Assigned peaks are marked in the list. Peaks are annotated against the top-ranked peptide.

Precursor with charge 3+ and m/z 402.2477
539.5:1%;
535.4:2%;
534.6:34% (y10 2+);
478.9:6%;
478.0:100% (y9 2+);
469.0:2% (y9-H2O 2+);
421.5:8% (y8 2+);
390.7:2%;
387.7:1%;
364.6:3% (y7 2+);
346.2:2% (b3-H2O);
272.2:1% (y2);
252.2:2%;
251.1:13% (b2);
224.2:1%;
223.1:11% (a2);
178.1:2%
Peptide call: HIIIATGARPR (prob. 90%)
Mods: none
Formula: C53H93N19O13
Calculated monoisotopic mass: 1203.7200 Da
Mass error: +1.0 ppm
Backbone bonds with an ion: 5 of 10
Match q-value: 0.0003
Precursor neutral mass: 1203.721 Da

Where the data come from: The proteins underwent trypsin digestion. The spectra come from LTQ Orbitrap, and fragmentation was by CID. Low-resolution MS/MS; allow 0.5 m/z on fragment masses.